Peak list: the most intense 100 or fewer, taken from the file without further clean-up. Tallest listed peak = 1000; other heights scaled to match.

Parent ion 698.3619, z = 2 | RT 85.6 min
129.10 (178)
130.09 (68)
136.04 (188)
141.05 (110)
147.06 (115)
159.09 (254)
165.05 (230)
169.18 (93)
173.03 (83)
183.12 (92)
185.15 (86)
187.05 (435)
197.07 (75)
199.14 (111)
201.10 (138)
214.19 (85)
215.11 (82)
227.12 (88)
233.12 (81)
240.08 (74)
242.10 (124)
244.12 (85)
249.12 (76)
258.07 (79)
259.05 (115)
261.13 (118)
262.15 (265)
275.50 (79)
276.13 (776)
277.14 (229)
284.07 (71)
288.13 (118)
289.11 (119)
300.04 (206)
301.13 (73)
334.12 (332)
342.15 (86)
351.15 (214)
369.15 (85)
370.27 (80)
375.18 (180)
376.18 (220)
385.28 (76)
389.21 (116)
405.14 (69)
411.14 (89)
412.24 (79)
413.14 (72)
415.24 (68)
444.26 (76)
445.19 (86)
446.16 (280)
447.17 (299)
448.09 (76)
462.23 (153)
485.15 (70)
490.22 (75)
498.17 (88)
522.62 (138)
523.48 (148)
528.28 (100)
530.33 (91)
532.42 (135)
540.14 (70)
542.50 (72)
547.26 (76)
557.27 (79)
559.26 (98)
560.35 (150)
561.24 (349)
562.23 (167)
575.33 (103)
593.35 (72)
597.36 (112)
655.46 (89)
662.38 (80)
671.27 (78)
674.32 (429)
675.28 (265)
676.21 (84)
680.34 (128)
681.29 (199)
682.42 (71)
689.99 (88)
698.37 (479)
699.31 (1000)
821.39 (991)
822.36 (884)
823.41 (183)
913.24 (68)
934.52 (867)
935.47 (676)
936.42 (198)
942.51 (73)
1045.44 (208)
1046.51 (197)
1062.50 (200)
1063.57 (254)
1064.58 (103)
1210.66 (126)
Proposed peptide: GEFQIFLDALDK (prob. 99%)
Calculated mass: 1394.7082 Da | Precursor mass error: +0.8 ppm | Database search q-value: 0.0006 | Protein: Carbonic anhydrase 3 (CA3, P07451) | Taxon: Homo sapiens | Residues whose order the peaks leave open: G1-E2
Peak identities:
821.39  y7
934.52  y8
187.05  b2
674.32  y6
561.24  y5
334.12  b3
446.16  y4
262.15  y2
159.09  a2
1062.50  y9
375.18  y3
129.10  y1-18
562.23  y5 iso1
462.23  b4
147.06  y1
575.33  b5
411.14  y7^2
445.19  b4-17
244.12  y2-18
557.27  b5-18
444.26  b4-18
547.26  a5

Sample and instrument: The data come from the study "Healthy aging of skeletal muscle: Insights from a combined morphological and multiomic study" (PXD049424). The sample analysed here came from Homo sapiens. Sample details: material: skeletal muscle biopsy; clinical group: healthy (no neuromuscular disorder); extract: whole tissue protein lysate, tryptic digest. The digesting enzyme was trypsin. Note that the data were acquired on Orbitrap Fusion Lumos with HCD fragmentation. Fragment m/z values are accurate only to about 0.5.